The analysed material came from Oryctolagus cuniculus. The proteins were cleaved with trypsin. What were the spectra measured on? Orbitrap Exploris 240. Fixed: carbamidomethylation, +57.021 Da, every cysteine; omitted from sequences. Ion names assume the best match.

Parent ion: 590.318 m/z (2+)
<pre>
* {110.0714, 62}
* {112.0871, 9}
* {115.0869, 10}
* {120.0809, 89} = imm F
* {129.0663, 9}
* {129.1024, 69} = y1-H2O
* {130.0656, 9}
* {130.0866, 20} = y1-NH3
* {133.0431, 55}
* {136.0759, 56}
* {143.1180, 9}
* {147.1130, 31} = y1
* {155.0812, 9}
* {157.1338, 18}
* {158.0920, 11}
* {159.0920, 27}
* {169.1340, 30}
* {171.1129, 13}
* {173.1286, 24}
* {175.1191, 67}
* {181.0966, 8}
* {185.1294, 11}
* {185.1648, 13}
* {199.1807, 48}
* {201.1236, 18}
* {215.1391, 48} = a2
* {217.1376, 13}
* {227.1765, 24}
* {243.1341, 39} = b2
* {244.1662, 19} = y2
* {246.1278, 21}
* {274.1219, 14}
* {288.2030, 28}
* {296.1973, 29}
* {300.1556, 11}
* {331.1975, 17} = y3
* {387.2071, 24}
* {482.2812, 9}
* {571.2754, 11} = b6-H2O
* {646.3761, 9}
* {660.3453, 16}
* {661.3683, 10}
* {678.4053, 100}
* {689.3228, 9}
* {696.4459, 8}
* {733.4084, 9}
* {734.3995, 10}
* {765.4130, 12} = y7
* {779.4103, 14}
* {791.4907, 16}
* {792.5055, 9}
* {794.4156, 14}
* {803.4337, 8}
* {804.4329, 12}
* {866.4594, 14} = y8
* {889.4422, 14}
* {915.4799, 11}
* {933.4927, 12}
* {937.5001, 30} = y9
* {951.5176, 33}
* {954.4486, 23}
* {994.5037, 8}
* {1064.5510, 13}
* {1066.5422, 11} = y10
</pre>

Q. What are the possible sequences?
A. LEATSSLFSPK (0.99)
Looks chimeric with: LLCIPVHGIR/2 at m/z 589.35, with 175.12 (y1), 227.18 (b2), 288.20 (y2), 387.21 (b3), 482.28 (y4), 678.41 (y6), 791.49 (y7), 951.52 (y8)